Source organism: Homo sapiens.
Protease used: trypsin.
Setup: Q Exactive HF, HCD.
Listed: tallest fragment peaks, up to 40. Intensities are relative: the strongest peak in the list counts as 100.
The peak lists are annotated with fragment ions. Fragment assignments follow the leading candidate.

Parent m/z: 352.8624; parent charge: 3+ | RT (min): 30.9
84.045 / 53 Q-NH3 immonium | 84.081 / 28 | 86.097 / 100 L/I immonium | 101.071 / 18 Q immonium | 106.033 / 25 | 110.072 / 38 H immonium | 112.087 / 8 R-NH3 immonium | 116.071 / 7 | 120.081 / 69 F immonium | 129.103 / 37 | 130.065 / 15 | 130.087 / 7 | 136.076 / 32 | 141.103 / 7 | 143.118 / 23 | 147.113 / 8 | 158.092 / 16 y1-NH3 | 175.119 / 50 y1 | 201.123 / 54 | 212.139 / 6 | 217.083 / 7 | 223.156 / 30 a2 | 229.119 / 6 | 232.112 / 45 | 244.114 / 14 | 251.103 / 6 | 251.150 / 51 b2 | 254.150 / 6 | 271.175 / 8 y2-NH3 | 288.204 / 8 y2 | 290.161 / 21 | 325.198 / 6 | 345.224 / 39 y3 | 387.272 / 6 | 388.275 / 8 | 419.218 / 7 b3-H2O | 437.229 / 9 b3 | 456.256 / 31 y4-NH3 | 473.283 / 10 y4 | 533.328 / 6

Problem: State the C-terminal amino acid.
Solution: R, that is, arginine.

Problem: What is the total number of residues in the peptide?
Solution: Residues: 8.

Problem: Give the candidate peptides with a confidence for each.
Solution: HLWFQGIR
Probability: 99%
Other candidates: none

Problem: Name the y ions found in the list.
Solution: y1, y2, y3 and y4.

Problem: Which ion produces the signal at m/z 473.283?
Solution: Ion: y4. m/z: 473.283. Corresponds to the last 4 residues (QGIR), charge 1+.